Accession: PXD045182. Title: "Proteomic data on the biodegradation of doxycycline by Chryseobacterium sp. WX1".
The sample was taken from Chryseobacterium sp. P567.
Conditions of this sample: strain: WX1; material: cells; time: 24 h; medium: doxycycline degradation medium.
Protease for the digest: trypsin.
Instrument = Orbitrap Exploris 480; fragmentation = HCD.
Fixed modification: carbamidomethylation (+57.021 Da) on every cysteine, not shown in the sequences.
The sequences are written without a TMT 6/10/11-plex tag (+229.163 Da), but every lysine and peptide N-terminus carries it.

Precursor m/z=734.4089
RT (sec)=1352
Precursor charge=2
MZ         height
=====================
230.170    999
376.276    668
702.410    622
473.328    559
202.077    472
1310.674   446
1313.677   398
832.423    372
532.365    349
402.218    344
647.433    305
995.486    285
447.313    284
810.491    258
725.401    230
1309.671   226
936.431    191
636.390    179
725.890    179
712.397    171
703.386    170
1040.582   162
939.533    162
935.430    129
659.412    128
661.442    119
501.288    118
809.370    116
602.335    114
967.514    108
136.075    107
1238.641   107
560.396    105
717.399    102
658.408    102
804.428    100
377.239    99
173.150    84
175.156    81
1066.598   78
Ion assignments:
376.276 → y1 +K
473.328 → y2 +P
636.390 → y3 +Y
1066.598 → y7
402.218 → b2 +GD
501.288 → b3 +V
602.335 → b4 +T
703.386 → b5 +T
832.423 → b6 +E
995.486 → b7 +Y
804.428 → a6
725.401 → prec-H2O++
725.890 → prec-NH3++
136.075 → immonium Y
230.170 → intact tag
Plausible peptides: {"GDVTTEYPK": "99%"}
Theoretical neutral mass: 1466.8023 Da
Share of listed intensity explained: 46%
Cleavages seen: 7 of 8
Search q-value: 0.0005
Precursor neutral mass: 1466.803 Da